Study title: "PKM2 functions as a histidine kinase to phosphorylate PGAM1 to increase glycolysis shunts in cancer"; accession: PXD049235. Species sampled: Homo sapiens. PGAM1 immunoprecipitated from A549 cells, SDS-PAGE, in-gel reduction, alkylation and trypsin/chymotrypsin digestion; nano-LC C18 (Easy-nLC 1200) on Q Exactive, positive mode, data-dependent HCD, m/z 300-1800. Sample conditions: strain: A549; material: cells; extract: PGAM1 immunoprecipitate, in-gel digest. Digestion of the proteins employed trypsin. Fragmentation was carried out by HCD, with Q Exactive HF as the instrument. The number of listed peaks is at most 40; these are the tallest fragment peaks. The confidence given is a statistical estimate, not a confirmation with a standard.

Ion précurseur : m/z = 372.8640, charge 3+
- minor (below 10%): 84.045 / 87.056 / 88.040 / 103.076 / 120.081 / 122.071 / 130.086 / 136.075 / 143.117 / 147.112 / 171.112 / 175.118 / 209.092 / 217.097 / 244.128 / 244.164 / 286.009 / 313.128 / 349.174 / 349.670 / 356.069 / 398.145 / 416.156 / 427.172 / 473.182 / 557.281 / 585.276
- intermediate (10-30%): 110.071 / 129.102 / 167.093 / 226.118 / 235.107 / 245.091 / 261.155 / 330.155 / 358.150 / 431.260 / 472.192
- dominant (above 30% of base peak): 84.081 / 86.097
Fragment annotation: 147.112 y1; 261.155 y2; 431.260 y4; 358.150 b2; 472.192 b4; 585.276 b5; 129.102 y1-18; 130.086 y1-17; 244.128 y2-17; 167.093 a1; 330.155 a2; 557.281 a5; 143.117 internal GL-28; 171.112 internal GL; 84.081 immonium K-17; 86.097 immonium L/I; 87.056 immonium N; 110.071 immonium H; 136.075 immonium Y
Sequence: H[Carbamidomethyl]YGGLTGLNK
Confidence: 0.55
Alternatives: [Carbamidomethyl]-HYGGLTGLNK (prob. 0.20); none of these (prob. 0.25)
Precursor neutral mass: 1115.570 Da